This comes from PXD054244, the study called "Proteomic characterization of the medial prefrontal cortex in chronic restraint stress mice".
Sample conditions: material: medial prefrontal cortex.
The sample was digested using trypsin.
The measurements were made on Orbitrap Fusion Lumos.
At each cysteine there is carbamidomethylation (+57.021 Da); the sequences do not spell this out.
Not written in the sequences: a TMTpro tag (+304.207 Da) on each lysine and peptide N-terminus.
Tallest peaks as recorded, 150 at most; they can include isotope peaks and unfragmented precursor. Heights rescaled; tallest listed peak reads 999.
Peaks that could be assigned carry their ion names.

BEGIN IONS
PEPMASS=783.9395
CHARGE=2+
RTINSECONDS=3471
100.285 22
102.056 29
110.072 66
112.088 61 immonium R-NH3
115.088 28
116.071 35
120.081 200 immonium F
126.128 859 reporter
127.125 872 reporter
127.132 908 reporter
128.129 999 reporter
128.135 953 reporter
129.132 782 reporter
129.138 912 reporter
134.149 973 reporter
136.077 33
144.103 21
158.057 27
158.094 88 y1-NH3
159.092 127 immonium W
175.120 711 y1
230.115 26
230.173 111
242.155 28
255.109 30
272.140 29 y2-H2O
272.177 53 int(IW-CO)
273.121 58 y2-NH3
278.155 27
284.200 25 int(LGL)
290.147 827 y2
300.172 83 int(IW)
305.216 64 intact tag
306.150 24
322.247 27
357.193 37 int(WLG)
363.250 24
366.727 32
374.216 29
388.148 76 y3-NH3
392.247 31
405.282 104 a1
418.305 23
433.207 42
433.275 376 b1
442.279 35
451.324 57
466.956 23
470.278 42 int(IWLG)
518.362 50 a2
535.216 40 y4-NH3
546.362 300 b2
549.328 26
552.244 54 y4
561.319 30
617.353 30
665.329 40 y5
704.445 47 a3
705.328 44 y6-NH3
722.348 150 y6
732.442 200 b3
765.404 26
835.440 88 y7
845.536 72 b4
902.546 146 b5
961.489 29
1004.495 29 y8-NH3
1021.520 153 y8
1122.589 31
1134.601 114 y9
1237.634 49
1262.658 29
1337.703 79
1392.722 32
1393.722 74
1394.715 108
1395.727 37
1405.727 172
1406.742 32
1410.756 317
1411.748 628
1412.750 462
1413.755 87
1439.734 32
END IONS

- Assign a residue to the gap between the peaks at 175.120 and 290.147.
  A difference of 115.027 is observed; it matches aspartate (D), residue mass 115.027.

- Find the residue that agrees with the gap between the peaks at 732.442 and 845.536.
  A residue mass of 113.084, that of leucine or isoleucine (L/I), matches the observed gap of 113.094.

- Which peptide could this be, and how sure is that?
  QIWLGLFDDR (0.99)

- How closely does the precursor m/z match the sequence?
  Theoretical m/z = 783.9336, thus error = +7.5 ppm.